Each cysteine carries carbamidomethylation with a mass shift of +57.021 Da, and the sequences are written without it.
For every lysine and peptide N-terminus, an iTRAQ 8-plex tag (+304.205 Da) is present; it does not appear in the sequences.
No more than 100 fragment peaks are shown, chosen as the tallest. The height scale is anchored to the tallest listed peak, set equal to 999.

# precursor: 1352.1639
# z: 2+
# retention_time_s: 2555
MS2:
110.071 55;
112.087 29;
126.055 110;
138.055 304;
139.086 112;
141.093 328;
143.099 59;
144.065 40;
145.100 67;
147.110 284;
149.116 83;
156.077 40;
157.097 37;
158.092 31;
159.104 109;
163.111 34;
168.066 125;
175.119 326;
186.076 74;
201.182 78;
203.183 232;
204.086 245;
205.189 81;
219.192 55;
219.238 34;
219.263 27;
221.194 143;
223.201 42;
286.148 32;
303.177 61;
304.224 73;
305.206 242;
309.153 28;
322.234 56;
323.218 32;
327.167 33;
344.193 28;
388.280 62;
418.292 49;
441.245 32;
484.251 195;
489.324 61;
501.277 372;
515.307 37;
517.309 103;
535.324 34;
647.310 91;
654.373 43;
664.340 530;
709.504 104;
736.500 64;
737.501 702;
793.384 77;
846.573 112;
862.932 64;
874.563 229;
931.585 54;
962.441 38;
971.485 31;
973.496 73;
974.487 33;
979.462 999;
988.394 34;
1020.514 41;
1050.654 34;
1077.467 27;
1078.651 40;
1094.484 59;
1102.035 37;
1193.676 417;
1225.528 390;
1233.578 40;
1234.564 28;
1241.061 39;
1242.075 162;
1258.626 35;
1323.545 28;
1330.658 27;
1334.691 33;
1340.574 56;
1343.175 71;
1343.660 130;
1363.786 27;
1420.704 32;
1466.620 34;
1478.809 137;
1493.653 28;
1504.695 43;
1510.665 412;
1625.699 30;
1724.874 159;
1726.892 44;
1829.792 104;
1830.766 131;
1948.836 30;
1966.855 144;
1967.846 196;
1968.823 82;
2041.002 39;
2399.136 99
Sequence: KHGFDGLDMDWEYPTQR
Assignment confidence: 90%
Lower-ranked matches: none
PTMs: only the fixed ones | Elemental formula: C107[13C]14H179N31[15N]2O35S | Theoretical neutral mass: 2702.3372 Da | Matched intensity: 59% | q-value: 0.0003 | Measured neutral mass: 2702.313 Da | Stretches of unproven order: G6-L7, P14-T15
Assigned peaks:
- 110.07: imm H
- 112.09: imm R-NH3
- 158.09: y1-NH3
- 175.12: y1
- 286.15: y2-NH3
- 303.18: y2
- 309.15: int PTQ-H2O
- 327.17: int PTQ
- 484.25: y4-NH3
- 501.28: y4
- 647.31: y5-NH3
- 664.34: y5
- 709.50: a1
- 737.50: b1
- 793.38: y6
- 846.57: a2
- 862.93: b10++
- 874.56: b2
- 931.59: b3
- 962.44: y7-NH3
- 979.46: y7
- 1020.51: b12++
- 1077.47: y8-NH3
- 1078.65: b4
- 1094.48: y8
- 1102.04: b13++
- 1193.68: b5
- 1225.53: y9
- 1323.55: y10-NH3
- 1340.57: y10
- 1343.18: prec-H2O++
- 1343.66: prec-NH3++
- 1363.79: b7
- 1478.81: b8
- 1493.65: y12-NH3
- 1510.67: y12
- 1625.70: y13
- 1724.87: b10
- 1829.79: y15
- 1948.84: y16-H2O
- 1966.86: y16
- 1967.85: y16 13C

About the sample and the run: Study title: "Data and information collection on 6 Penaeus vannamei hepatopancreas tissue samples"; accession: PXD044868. Species of origin: Penaeus vannamei. Proteolytic enzyme: trypsin. The measurements were made on Q Exactive HF.